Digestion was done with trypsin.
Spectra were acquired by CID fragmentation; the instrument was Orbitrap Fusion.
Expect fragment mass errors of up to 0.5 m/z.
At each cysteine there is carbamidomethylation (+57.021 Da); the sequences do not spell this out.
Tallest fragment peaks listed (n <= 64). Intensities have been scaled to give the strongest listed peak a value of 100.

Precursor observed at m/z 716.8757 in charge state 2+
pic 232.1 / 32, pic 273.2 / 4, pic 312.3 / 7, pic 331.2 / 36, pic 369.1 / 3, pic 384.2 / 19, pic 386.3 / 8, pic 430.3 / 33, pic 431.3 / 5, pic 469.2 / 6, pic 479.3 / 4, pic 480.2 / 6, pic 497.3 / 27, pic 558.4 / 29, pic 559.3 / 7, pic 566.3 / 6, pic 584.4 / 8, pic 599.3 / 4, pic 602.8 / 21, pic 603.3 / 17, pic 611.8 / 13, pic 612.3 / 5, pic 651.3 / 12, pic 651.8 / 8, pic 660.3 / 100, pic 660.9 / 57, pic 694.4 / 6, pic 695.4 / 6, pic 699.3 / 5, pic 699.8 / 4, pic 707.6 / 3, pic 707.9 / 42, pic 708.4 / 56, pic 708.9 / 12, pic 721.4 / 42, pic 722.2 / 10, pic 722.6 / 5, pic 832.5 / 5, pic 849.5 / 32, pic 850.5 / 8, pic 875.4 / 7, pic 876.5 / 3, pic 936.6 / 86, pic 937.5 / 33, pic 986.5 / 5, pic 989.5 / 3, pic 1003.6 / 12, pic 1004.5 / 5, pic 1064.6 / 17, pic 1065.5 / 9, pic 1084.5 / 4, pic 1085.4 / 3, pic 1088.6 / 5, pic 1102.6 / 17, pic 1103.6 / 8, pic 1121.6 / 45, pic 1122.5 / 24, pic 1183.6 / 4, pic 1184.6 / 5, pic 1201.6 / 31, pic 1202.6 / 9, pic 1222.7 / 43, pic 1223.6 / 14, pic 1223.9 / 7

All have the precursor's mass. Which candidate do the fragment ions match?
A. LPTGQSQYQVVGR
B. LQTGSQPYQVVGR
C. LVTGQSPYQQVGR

(A)
The matched b and y ions number 21 for A, 10 for B and 5 for C.

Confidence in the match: 99%
Peak identities: 232.1 = y2, 331.2 = y3, 430.3 = y4, 558.4 = y5, 721.4 = y6, 849.5 = y7, 936.6 = y8, 1064.6 = y9, 1121.6 = y10, 1222.7 = y11, 611.8 = y11²⁺, 660.3 = y12²⁺, 312.3 = b3, 369.1 = b4, 497.3 = b5, 584.4 = b6, 875.4 = b8, 1003.6 = b9, 1102.6 = b10, 1201.6 = b11, 832.5 = y7-NH3, 602.8 = y11-H2O²⁺, 651.3 = y12-H2O²⁺, 479.3 = b5-H2O, 480.2 = b5-NH3, 566.3 = b6-H2O, 694.4 = b7-H2O, 986.5 = b9-NH3, 1084.5 = b10-H2O, 1183.6 = b11-H2O, 1184.6 = b11-NH3, 707.9 = parent-H2O²⁺, 431.3 = y4 M+1, 559.3 = y5 M+1, 850.5 = y7 M+1, 876.5 = b8 M+1, 937.5 = y8 M+1, 1004.5 = b9 M+1, 1065.5 = y9 M+1, 1085.4 = b10-H2O M+1, 1122.5 = y10 M+1, 1202.6 = b11 M+1, 1223.6 = y11 M+1